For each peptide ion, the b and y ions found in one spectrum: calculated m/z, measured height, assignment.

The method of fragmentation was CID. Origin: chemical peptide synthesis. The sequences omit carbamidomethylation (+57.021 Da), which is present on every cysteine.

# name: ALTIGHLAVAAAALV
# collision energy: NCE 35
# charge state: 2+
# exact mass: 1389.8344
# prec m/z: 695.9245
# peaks
580.843 | 100 <b13 2+>
637.385 | 83 <b14 2+>
545.324 | 27 <b12 2+>
1018.604 | 9 <b11>
1160.679 | 8 <b13>
876.530 | 5 <b9>
1089.641 | 5 <b12>
509.806 | 5 <b11 2+>
947.567 | 5 <b10>
231.170 | 3 <y2>
373.245 | 3 <y4>
614.387 | 2 <y7>
515.319 | 2 <y6>
593.341 | 2 <b6>
777.462 | 2 <b8>
660.406 | 2 <y14 2+>
444.282 | 2 <y5>
553.340 | 1 <y12 2+>
474.287 | 1 <b10 2+>
302.207 | 1 <y3>
399.260 | 1 <b4>
468.287 | 1 <y10 2+>
935.567 | 1 <y10>
1105.673 | 1 <y12>
286.176 | 1 <b3>
992.589 | 1 <y11>
496.798 | 1 <y11 2+>
1273.763 | 1 <b14>
706.425 | 1 <b7>
456.282 | 1 <b5>
685.424 | 1 <y8>
//

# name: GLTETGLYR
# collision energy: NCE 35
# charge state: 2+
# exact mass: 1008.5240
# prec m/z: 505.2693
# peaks
420.217 | 100 <y7 2+>
839.426 | 62 <y7>
609.336 | 59 <y5>
738.378 | 36 <y6>
338.182 | 27 <y2>
672.356 | 17 <b7>
272.160 | 15 <b3>
401.203 | 13 <b4>
451.266 | 11 <y3>
171.113 | 10 <b2>
835.420 | 7 <b8>
175.119 | 7 <y1>
559.272 | 6 <b6>
476.759 | 2 <y8 2+>
369.693 | 1 <y6 2+>
508.288 | 1 <y4>
305.171 | 1 <y5 2+>
//

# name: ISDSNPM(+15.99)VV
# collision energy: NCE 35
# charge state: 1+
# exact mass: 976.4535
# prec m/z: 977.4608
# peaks
860.382 | 100 <b8>
461.243 | 60 <y4>
761.313 | 11 <b7>
662.318 | 5 <y6>
575.286 | 4 <y5>
517.225 | 3 <b5>
777.345 | 2 <y7>
614.278 | 2 <b6>
864.377 | 1 <y8>
316.150 | 1 <b3>
364.190 | 1 <y3>
//

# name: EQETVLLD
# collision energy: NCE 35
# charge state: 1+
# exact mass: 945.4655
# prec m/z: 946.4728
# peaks
813.435 | 100 <b7>
700.351 | 40 <b6>
587.267 | 18 <b5>
560.329 | 3 <y5>
689.372 | 2 <y6>
387.151 | 1 <b3>
459.281 | 1 <y4>
488.199 | 1 <b4>
817.430 | 1 <y7>
360.213 | 1 <y3>
//

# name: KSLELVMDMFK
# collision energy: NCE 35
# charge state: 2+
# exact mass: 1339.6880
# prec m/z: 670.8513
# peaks
1212.600 | 100 <y10>
916.481 | 59 <b8>
425.222 | 57 <y3>
883.442 | 52 <y7>
1194.590 | 43 <b10>
770.358 | 42 <y6>
1125.568 | 38 <y9>
1012.484 | 34 <y8>
540.249 | 28 <y4>
1047.521 | 27 <b9>
571.345 | 23 <b5>
524.264 | 16 <b9 2+>
801.454 | 15 <b7>
294.181 | 14 <y2>
458.261 | 11 <b4>
442.224 | 7 <y7 2+>
329.218 | 5 <b3>
563.288 | 4 <y9 2+>
216.134 | 4 <b2>
401.231 | 2 <b7 2+>
286.176 | 1 <b5 2+>
336.148 | 1 <y5 2+>
//

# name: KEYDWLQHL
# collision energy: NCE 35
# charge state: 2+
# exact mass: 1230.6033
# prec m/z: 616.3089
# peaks
536.235 | 100 <b4>
550.762 | 91 <b8 2+>
696.383 | 74 <y5>
963.457 | 74 <b7>
1103.516 | 57 <y8>
974.473 | 53 <y7>
269.161 | 46 <y2>
510.303 | 23 <y4>
835.398 | 22 <b6>
811.410 | 21 <y6>
552.261 | 20 <y8 2+>
722.314 | 15 <b5>
397.219 | 10 <y3>
421.208 | 9 <b3>
258.145 | 7 <b2>
1100.516 | 3 <b8>
418.203 | 2 <b6 2+>
361.661 | 2 <b5 2+>
482.232 | 1 <b7 2+>
406.208 | 1 <y6 2+>
487.740 | 1 <y7 2+>
//

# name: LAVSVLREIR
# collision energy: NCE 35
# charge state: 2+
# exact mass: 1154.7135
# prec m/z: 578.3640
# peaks
868.525 | 100 <b8>
288.203 | 64 <y2>
981.609 | 16 <b9>
175.119 | 7 <y1>
739.482 | 6 <b7>
486.303 | 4 <y8 2+>
185.128 | 4 <b2>
417.246 | 3 <y3>
521.822 | 3 <y9 2+>
436.769 | 3 <y7 2+>
686.431 | 2 <y5>
872.531 | 2 <y7>
393.253 | 2 <y6 2+>
371.229 | 1 <b4>
284.197 | 1 <b3>
470.297 | 1 <b5>
343.719 | 1 <y5 2+>
491.308 | 1 <b9 2+>
434.766 | 1 <b8 2+>
785.499 | 1 <y6>
573.347 | 1 <y4>
971.600 | 1 <y8>
370.245 | 1 <b7 2+>
583.381 | 1 <b6>
1042.637 | 1 <y9>
//

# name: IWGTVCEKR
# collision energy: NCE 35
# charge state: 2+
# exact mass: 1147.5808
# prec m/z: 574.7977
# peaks
849.425 | 100 <y7>
518.256 | 63 <y8 2+>
425.216 | 21 <y7 2+>
303.214 | 19 <y2>
300.171 | 17 <b2>
592.287 | 14 <y4>
691.356 | 13 <y5>
557.308 | 11 <b5>
792.403 | 10 <y6>
846.381 | 8 <b7>
1035.504 | 4 <y8>
175.119 | 3 <y1>
357.192 | 3 <b3>
432.257 | 3 <y3>
974.476 | 2 <b8>
458.240 | 2 <b4>
396.705 | 2 <y6 2+>
346.181 | 1 <y5 2+>
717.339 | 1 <b6>
487.742 | 1 <b8 2+>
296.647 | 1 <y4 2+>
//

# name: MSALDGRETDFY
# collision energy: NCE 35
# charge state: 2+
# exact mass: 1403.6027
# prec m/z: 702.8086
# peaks
612.272 | 100 <b11 2+>
674.267 | 24 <y5>
1076.468 | 24 <b10>
538.737 | 23 <b10 2+>
1002.416 | 19 <y8>
887.389 | 16 <y7>
329.150 | 15 <y2>
961.441 | 12 <b9>
1223.536 | 12 <b11>
518.228 | 10 <b5>
593.772 | 8 <y10 2+>
1115.500 | 7 <y9>
731.350 | 6 <b7>
637.288 | 6 <y11 2+>
860.393 | 5 <b8>
290.117 | 5 <b3>
1186.537 | 4 <y10>
403.201 | 4 <b4>
575.249 | 3 <b6>
481.224 | 3 <b9 2+>
444.177 | 3 <y3>
444.198 | 3 <y7 2+>
830.368 | 3 <y6>
545.224 | 3 <y4>
501.712 | 2 <y8 2+>
1273.570 | 2 <y11>
558.254 | 2 <y9 2+>
219.080 | 1 <b2>
366.179 | 1 <b7 2+>
//

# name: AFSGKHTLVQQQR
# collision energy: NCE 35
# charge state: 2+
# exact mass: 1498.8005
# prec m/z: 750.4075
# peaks
1009.554 | 100 <y8>
872.495 | 43 <y7>
771.447 | 26 <y6>
641.355 | 25 <y11 2+>
559.295 | 22 <y4>
729.368 | 20 <b7>
658.363 | 19 <y5>
941.520 | 12 <b9>
714.889 | 9 <y12 2+>
842.452 | 8 <b8>
1069.579 | 7 <b10>
505.281 | 7 <y8 2+>
597.839 | 6 <y10 2+>
431.236 | 6 <y3>
491.261 | 5 <b5>
628.320 | 5 <b6>
569.328 | 4 <y9 2+>
663.352 | 3 <b12 2+>
1325.696 | 3 <b12>
306.145 | 2 <b3>
303.178 | 2 <y2>
1194.670 | 2 <y10>
219.113 | 1 <b2>
1137.649 | 1 <y9>
1281.702 | 1 <y11>
363.166 | 1 <b4>
471.264 | 1 <b9 2+>
1197.637 | 1 <b11>
//

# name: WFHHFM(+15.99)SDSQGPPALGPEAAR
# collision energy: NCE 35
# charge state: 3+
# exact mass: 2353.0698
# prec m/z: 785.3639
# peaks
489.772 | 100 <y10 2+>
600.310 | 95 <y6>
877.891 | 86 <b15 2+>
737.304 | 67 <b12 2+>
688.777 | 60 <b11 2+>
989.409 | 58 <b7>
881.484 | 54 <y9>
978.537 | 49 <y10>
1035.558 | 45 <y11>
821.349 | 42 <b14 2+>
713.394 | 40 <y7>
1104.436 | 37 <b8>
543.289 | 34 <y5>
660.267 | 33 <b10 2+>
1054.968 | 32 <b19 2+>
518.283 | 31 <y11 2+>
755.341 | 31 <b5>
582.312 | 25 <y12 2+>
317.193 | 22 <y3>
1376.548 | 20 <b11>
1010.968 | 20 <y19 2+>
942.439 | 19 <y18 2+>
1090.486 | 18 <b20 2+>
608.273 | 17 <b4>
726.857 | 17 <y15 2+>
1084.503 | 15 <y20 2+>
1019.449 | 13 <b18 2+>
902.377 | 12 <b6>
357.201 | 11 <y7 2+>
683.341 | 10 <y14 2+>
1319.526 | 9 <b10>
471.214 | 8 <b3>
596.237 | 8 <b9 2+>
495.208 | 8 <b7 2+>
441.246 | 8 <y9 2+>
1191.468 | 6 <b9>
272.148 | 5 <y5 2+>
446.236 | 5 <y4>
800.375 | 4 <y16 2+>
334.155 | 4 <b2>
246.156 | 3 <y2>
1163.617 | 2 <y12>
1250.649 | 1 <y13>
236.111 | 1 <b3 2+>
1473.600 | 1 <b12>
1746.812 | 1 <y17>
1365.676 | 1 <y14>
//

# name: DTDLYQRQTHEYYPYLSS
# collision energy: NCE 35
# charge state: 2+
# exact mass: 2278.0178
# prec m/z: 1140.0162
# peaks
1713.750 | 100 <b13>
1043.979 | 69 <b16 2+>
857.379 | 58 <b13 2+>
1550.687 | 43 <b12>
987.437 | 39 <b15 2+>
566.282 | 36 <y5>
775.847 | 33 <b12 2+>
1387.616 | 30 <y11>
1387.624 | 30 <b11>
1258.581 | 23 <b10>
729.345 | 21 <y6>
1087.495 | 20 <b17 2+>
905.905 | 18 <b14 2+>
1121.522 | 18 <b9>
974.465 | 17 <y15 2+>
694.312 | 14 <y11 2+>
694.315 | 14 <b11 2+>
1082.503 | 13 <y17 2+>
1259.558 | 11 <y10>
1020.474 | 9 <b8>
892.409 | 9 <y7>
892.416 | 9 <b7>
1021.451 | 7 <y8>
1158.510 | 6 <y9>
1543.718 | 5 <y12>
1031.979 | 3 <y16 2+>
917.923 | 3 <y14 2+>
1671.776 | 2 <y13>
629.794 | 2 <b10 2+>
608.256 | 1 <b5>
445.193 | 1 <b4>
1834.839 | 1 <y14>
836.392 | 1 <y13 2+>
469.229 | 1 <y4>
736.315 | 1 <b6>
332.109 | 1 <b3>
772.362 | 1 <y12 2+>
561.265 | 1 <b9 2+>
1973.866 | 1 <b15>
1810.803 | 1 <b14>
1947.924 | 1 <y15>
//

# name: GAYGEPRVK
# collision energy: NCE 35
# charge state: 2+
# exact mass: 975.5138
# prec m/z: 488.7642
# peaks
424.735 | 100 <y7 2+>
499.335 | 64 <y4>
685.399 | 44 <y6>
460.253 | 14 <y8 2+>
848.462 | 9 <y7>
628.378 | 8 <y5>
478.193 | 8 <b5>
343.203 | 6 <y6 2+>
292.129 | 5 <b3>
830.416 | 5 <b8>
415.711 | 4 <b8 2+>
349.151 | 3 <b4>
314.692 | 2 <y5 2+>
402.282 | 2 <y3>
731.347 | 2 <b7>
246.181 | 1 <y2>
147.113 | 1 <y1>
575.246 | 1 <b6>
250.171 | 1 <y4 2+>
366.177 | 1 <b7 2+>
919.500 | 1 <y8>
//

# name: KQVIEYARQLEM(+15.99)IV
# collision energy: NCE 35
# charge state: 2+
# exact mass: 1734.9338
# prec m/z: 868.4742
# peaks
809.935 | 100 <b13 2+>
753.393 | 47 <b12 2+>
679.875 | 14 <b11 2+>
1229.700 | 13 <b10>
1138.593 | 11 <y9>
1267.635 | 10 <y10>
1358.743 | 10 <b11>
975.529 | 7 <y8>
904.492 | 7 <y7>
832.456 | 7 <b7>
1479.788 | 7 <y12>
1380.719 | 6 <y11>
761.419 | 6 <b6>
988.557 | 6 <b8>
598.356 | 5 <b5>
1116.616 | 4 <b9>
804.427 | 3 <y13 2+>
469.313 | 3 <b4>
615.354 | 3 <b10 2+>
1607.846 | 2 <y13>
356.229 | 2 <b3>
378.206 | 2 <y3>
507.248 | 2 <y4>
748.391 | 2 <y6>
620.332 | 1 <y5>
740.397 | 1 <y12 2+>
1505.778 | 1 <b12>
690.863 | 1 <y11 2+>
634.321 | 1 <y10 2+>
558.812 | 1 <b9 2+>
257.161 | 1 <b2>
488.268 | 1 <y8 2+>
1618.862 | 1 <b13>
//